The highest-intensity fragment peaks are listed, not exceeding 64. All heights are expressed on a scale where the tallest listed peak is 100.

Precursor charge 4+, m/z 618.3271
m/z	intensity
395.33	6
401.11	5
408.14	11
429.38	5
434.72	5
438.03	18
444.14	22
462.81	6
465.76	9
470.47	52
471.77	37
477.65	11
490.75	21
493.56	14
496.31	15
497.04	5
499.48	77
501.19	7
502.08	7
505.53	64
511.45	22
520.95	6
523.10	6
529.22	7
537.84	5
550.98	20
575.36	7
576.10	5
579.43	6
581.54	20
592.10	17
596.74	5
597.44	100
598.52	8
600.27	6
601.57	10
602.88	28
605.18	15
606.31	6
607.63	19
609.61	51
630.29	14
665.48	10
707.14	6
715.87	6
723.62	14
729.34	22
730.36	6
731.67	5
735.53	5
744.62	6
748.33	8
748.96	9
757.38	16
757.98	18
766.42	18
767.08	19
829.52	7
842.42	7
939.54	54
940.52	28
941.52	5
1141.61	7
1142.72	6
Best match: (tmt)-TRLEAYHTQTTPLVEYYR
Reliability: 99%
Modifications: a TMT 6/10/11-plex tag on the N-terminus | Chemical formula: C109[13C]4H173N28[15N]O33 | Error: -2.5 ppm | Share of listed intensity explained: 33% | Cleavages seen: 9 of 17 | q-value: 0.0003 | Protein's organism: Rattus norvegicus
Peak labels: 444.14 is b9³⁺; 470.47 is y7²⁺; 501.19 is y3; 511.45 is b11³⁺; 520.95 is y8²⁺; 550.98 is b7²⁺; 581.54 is y14³⁺ or b13³⁺; 600.27 is b3; 601.57 is b8²⁺; 630.29 is y4; 665.48 is b9²⁺; 715.87 is b10²⁺; 729.34 is y5 or b4; 757.38 is b11-H2O²⁺; 766.42 is b11²⁺ or b17³⁺; 842.42 is y6; 939.54 is y7; 940.52 is y7 13C; 1141.61 is y9; 1142.72 is y9 13C

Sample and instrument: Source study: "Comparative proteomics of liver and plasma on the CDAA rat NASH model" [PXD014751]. The sample is from Rattus norvegicus. enzyme=trypsin. The measurements used Orbitrap Fusion Lumos as the mass spectrometer and CID for fragmentation. MS2 resolution: low (0.5 m/z tolerance).